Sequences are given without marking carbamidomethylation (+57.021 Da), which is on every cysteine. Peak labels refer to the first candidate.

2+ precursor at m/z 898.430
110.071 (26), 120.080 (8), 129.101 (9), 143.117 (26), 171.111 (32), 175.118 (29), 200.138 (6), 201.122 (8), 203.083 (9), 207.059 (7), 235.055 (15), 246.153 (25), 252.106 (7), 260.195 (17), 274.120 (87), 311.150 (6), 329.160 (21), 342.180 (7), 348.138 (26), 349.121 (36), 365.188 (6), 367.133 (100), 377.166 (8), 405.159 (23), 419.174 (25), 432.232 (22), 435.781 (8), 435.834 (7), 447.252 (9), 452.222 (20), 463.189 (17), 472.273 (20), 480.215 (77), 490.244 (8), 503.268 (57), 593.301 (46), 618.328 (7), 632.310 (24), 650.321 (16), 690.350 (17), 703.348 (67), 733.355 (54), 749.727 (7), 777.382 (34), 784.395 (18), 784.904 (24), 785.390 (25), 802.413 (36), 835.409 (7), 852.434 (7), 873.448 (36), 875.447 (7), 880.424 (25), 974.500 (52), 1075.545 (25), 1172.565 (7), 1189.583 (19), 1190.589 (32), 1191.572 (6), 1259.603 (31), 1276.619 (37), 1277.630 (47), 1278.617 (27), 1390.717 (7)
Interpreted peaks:
y1 175.118
y2 246.153
y3 432.232
y4 503.268
y5 632.310
y6 703.348
y7 802.413
y8 873.448
y9 974.500
y10 1075.545
y11 1189.583
y12 1276.619
y7-NH3 785.390
y11-NH3 1172.565
y12-NH3 1259.603
internal AWA 329.160
y12 isotope 1277.630
Interpretation: VCM[Oxidation]LSNTTAVAEAWAR - 0.99
Monoisotopic mass: 1794.8393 Da | Matched intensity: 36% | Bond coverage: 12 of 15 | Source protein: Tubulin alpha-1C chain (TUBA1C, Q9BQE3) | Residues whose order the peaks leave open: V1-L4

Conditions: The sample is from Homo sapiens. Fragmentation technique: HCD.